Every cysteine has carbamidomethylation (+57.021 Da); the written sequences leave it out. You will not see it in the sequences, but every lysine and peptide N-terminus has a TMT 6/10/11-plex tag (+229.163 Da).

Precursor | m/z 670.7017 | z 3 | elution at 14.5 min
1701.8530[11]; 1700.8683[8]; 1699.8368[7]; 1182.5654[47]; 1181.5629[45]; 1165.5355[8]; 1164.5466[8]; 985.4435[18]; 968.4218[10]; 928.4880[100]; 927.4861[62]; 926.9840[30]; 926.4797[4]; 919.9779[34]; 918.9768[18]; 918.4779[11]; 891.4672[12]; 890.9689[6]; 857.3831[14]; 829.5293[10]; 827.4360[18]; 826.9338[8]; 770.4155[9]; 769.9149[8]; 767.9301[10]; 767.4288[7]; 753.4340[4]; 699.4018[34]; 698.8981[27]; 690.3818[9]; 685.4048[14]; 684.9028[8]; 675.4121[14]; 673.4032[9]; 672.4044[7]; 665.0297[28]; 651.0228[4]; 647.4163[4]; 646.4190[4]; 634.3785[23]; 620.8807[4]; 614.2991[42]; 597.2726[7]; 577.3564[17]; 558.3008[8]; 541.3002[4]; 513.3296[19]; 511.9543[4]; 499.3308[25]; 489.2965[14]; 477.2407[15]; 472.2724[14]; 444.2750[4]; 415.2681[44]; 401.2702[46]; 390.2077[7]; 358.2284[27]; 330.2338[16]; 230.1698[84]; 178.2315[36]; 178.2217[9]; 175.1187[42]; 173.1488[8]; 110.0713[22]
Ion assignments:
* 110.07 = immonium H
* 175.12 = y_1
* 230.17 = whole tag
* 330.23 = a_1
* 358.23 = b_1
* 390.21 = y_3
* 415.27 = b_3^2
* 444.28 = a_2
* 472.27 = b_2
* 477.24 = y_4
* 513.33 = b_5^2
* 577.36 = b_6^2
* 597.27 = y_5-NH3
* 614.30 = y_5
* 634.38 = b_7^2
* 665.03 = p-NH3^3
* 690.38 = b_8-NH3^2
* 698.90 = b_8^2
* 699.40 = b_8^2+i
* 767.43 = b_9^2
* 767.93 = b_9^2+i
* 769.91 = y_11^2
* 770.42 = y_11^2+i
* 826.93 = y_12^2
* 829.53 = b_3
* 857.38 = y_7
* 968.42 = y_8-NH3
* 985.44 = y_8
* 1164.55 = y_10-NH3
* 1181.56 = y_10
* 1182.57 = y_10+i
Sequence: QNKPVQNEHSSQR (0.99)
Mods: only the fixed ones
Molecular formula: C78[13C]8H142N26[15N]2O27
Precursor mass error: +1.2 ppm
Share of listed intensity explained: 55%
Cleavages seen: 10 of 12
Observed mass: 2009.083 Da
Residues whose order the peaks leave open: P4-V5, S11-Q12

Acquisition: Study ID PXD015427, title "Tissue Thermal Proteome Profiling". In terms of species, the sample is from Rattus norvegicus. Proteins were proteolysed with trypsin. Instrument and fragmentation method: Q Exactive, HCD.